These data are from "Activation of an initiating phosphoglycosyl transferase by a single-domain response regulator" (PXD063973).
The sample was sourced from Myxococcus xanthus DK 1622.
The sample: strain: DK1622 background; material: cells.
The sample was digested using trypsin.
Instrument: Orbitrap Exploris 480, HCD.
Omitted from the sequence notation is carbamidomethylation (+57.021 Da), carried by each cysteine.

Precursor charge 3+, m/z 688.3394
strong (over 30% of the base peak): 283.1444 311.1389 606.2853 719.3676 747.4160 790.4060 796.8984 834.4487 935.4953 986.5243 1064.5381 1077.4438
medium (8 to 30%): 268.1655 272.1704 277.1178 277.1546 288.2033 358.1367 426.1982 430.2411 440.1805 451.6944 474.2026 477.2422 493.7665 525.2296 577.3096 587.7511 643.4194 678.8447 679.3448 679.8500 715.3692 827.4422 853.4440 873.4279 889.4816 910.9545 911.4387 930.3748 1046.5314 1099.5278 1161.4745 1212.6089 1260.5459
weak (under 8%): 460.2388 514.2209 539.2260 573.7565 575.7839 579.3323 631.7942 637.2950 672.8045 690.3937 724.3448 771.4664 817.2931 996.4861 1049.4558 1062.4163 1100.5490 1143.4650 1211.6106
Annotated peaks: 358.1367 b4; 643.4194 y6; 679.8500 y12++; 715.3692 y13++; 771.4664 y7; 796.8984 y14++; 853.4440 y15++; 910.9545 y16++; 996.4861 y18++
Best match: AGNDLYATFDTTQGQIVVK, carrying a sodium ion in place of a proton (+21.982 Da) at an undetermined site, low
Precursor neutral mass: 2061.996 Da